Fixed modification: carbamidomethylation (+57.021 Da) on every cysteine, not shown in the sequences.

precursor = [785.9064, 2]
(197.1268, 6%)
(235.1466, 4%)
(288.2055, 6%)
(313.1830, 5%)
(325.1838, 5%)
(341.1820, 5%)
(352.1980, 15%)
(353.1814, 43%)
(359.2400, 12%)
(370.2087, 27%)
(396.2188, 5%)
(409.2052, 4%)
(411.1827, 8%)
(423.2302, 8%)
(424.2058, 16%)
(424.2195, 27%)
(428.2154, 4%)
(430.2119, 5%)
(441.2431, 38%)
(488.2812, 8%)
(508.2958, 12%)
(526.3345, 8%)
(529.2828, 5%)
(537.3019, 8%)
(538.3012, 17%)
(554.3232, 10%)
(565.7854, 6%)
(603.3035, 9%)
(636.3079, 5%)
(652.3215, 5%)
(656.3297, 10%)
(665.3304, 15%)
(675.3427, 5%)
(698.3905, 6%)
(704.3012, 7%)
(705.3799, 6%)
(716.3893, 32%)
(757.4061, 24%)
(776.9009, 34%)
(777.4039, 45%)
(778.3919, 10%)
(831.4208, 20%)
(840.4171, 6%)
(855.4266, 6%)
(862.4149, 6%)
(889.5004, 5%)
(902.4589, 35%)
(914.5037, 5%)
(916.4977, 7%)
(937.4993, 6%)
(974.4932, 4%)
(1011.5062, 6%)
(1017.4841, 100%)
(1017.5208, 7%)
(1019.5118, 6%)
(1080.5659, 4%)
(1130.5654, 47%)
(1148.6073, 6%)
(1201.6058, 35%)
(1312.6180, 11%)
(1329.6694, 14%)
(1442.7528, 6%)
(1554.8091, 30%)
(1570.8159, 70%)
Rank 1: QLQAIDADLDEALR
Match confidence: 99%
Modified residues: none
Molecular formula: C66H111N19O25
Theoretical neutral mass: 1569.7999 Da
Explained intensity: 74%
Cleavages seen: 12 of 13
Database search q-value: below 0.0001
Protein: GntR-family transcriptional regulator (CCNA_03244, A0A0H3CBW0)
Protein's organism: Caulobacter vibrioides
Residues whose order the peaks leave open: L13-R14
Interpreted peaks:
mz,ion
288.2055,y(2)
352.1980,b(3)-18
353.1814,b(3)-17
359.2400,y(3)
370.2087,b(3)
423.2302,b(4)-18
424.2195,b(4)-17
428.2154,int. QAID
441.2431,b(4)
488.2812,y(4)
526.3345,a(5)
537.3019,b(5)-17
554.3232,b(5)
565.7854,y(10)^2+
603.3035,y(5)
652.3215,b(6)-17
656.3297,y(12)-18^2+
665.3304,y(12)^2+
698.3905,y(6)-18
716.3893,y(6)
776.9009,p-18^2+
777.4039,p-17^2+
831.4208,y(7)
855.4266,b(8)
902.4589,y(8)
1017.4841,y(9)
1130.5654,y(10)
1201.6058,y(11)
1312.6180,y(12)-17
1329.6694,y(12)
1442.7528,y(13)
1570.8159,p

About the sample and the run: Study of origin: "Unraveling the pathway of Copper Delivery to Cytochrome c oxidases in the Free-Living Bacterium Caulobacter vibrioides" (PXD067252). Derived from Caulobacter vibrioides NA1000. Protease: trypsin. Spectra from timsTOF Pro.